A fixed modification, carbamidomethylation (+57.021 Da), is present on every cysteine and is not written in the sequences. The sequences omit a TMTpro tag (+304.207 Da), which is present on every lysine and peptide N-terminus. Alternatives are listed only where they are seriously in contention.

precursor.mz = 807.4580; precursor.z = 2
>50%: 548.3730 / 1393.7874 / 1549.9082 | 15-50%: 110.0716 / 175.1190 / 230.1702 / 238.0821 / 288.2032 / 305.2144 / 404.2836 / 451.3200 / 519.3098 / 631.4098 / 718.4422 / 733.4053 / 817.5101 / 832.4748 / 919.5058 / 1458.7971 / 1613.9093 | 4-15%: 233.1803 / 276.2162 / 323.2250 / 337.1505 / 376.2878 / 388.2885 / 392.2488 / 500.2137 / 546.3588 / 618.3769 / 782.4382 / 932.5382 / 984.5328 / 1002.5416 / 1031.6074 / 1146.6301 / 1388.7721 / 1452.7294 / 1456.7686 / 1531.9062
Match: VDVDVSM[Oxidation]PK (confidence 0.99)
Modifications: oxidation on M7 | Molecular formula: C58[13C]14H122N12[15N]4O22S | Calculated monoisotopic mass: 1612.8991 Da | Bond coverage: 8 of 8 | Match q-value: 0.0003 | Organism: Python bivittatus | Residues the ladder does not order: none
Ions assigned:
  305.2144 cleaved tag
  376.2878 a1
  404.2836 b1
  451.3200 y1
  519.3098 b2
  548.3730 y2
  618.3769 b3
  631.4098 y3-CH4SO
  718.4422 y4-CH4SO
  733.4053 b4
  782.4382 y4
  817.5101 y5-CH4SO
  832.4748 b5
  919.5058 b6
  932.5382 y6-CH4SO
  1002.5416 b7-CH4SO
  1031.6074 y7-CH4SO
  1146.6301 y8-CH4SO
  1613.9093 prec

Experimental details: Taxon: Python bivittatus. The sample: material: heart ventricle tissue; mixed: pooled feeding timepoints (TMT multiplex). Digestion of the proteins employed trypsin. MS instrument: Q Exactive HF-X. Fragments with a clear isotope pattern were recalculated as singly charged ions.